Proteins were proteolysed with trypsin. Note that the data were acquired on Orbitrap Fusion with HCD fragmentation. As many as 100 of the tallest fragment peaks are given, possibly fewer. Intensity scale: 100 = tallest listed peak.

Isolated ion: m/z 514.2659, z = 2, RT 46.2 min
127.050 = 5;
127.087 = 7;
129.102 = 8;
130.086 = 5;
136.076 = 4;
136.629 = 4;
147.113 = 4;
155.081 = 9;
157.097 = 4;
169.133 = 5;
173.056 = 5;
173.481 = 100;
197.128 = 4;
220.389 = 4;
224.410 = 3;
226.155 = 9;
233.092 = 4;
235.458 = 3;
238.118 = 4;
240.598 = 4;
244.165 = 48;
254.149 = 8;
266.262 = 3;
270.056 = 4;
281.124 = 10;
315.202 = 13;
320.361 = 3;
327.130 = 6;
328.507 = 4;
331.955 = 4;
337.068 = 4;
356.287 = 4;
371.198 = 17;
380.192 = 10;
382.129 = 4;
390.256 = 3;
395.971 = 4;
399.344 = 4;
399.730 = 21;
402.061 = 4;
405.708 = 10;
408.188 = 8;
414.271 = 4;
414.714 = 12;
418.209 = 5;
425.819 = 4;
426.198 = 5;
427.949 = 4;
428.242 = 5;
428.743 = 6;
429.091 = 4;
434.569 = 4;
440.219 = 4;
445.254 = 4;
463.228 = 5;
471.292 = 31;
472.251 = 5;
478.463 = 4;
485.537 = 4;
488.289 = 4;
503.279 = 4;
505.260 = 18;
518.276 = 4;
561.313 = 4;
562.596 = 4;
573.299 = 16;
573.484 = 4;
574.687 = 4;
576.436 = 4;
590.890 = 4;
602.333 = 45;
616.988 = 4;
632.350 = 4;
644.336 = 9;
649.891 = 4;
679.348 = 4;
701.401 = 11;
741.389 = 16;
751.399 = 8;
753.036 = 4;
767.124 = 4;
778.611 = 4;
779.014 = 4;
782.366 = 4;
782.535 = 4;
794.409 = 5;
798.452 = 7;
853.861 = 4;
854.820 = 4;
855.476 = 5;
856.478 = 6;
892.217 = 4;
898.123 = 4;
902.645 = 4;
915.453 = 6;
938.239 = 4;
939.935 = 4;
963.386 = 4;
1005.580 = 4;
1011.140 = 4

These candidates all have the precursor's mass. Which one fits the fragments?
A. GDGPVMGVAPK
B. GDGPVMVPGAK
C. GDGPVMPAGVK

A, peptide GDGPVMGVAPK.

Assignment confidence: confident, 99%
Peak annotations: [(147.113, "y1"), (244.165, "y2"), (315.202, "y3"), (414.271, "y4"), (471.292, "y5"), (602.333, "y6"), (701.401, "y7"), (798.452, "y8"), (399.730, "y8²⁺"), (855.476, "y9"), (428.242, "y9²⁺"), (173.056, "b2"), (327.130, "b4"), (426.198, "b5"), (129.102, "y1-H2O"), (130.086, "y1-NH3"), (226.155, "y2-H2O"), (408.188, "b5-H2O"), (505.260, "prec-H2O²⁺"), (254.149, "int(GPV)")]